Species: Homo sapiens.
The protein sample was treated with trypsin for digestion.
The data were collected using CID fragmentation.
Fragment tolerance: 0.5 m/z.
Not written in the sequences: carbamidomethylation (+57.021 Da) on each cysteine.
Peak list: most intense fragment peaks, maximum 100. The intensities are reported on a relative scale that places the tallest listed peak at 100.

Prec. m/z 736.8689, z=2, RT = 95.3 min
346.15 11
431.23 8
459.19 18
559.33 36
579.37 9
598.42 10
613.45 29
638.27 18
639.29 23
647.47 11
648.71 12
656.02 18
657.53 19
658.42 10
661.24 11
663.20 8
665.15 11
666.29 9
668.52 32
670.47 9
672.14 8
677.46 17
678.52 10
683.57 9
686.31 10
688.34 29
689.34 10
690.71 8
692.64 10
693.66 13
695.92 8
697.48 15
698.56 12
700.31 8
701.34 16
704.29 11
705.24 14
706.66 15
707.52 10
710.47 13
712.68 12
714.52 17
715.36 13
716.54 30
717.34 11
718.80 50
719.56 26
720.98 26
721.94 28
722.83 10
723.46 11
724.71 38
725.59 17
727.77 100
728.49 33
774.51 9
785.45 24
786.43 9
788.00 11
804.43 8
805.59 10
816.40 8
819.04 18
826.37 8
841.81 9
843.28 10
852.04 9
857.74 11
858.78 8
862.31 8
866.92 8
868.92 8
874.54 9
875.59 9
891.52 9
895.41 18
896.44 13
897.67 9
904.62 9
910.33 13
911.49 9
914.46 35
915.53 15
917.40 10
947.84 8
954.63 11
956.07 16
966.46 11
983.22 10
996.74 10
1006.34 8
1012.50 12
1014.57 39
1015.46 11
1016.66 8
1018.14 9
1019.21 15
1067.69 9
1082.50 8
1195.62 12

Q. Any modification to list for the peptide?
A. No modification to report.

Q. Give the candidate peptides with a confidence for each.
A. VMDLPTQEPALGTT (99%)

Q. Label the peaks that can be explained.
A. 727.77 [precursor-18^2], 1014.57 [y10], 559.33 [y6], 914.46 [b8], 688.34 [y7], 785.45 [b7], 639.29 [b6-18], 459.19 [b4], 915.53 [b8 M+1], 1195.62 [b11], 1015.46 [y10 M+1], 346.15 [b3], 917.40 [y9], 689.34 [y7 M+1], 786.43 [b7 M+1], 1082.50 [b10], 816.40 [y8], 431.23 [a4]

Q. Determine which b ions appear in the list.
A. b3, b4, b7, b8, b10 and b11.